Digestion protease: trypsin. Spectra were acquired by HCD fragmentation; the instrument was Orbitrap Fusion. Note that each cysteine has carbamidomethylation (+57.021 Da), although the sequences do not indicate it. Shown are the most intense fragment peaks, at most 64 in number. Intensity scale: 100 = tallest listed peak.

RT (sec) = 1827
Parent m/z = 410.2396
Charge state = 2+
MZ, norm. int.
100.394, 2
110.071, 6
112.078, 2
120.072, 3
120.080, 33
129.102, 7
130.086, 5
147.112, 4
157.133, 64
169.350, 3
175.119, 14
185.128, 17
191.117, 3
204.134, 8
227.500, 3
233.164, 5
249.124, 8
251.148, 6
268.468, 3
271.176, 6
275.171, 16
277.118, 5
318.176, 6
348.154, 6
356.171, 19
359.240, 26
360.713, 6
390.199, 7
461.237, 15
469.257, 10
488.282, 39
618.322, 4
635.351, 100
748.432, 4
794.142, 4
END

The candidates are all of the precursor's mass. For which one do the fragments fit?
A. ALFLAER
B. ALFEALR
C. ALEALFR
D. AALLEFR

B fits best.

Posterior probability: 99%
What each peak is: {"y1": 175.119, "y3": 359.240, "y4": 488.282, "y5": 635.351, "y5^2": 318.176, "y6": 748.432, "b2": 185.128, "b4": 461.237, "y2-17": 271.176, "y5-17": 618.322, "a2": 157.133, "FE-28 internal": 249.124, "FE internal": 277.118, "FEA internal": 348.154, "LFE internal": 390.199, "imm. F": 120.080}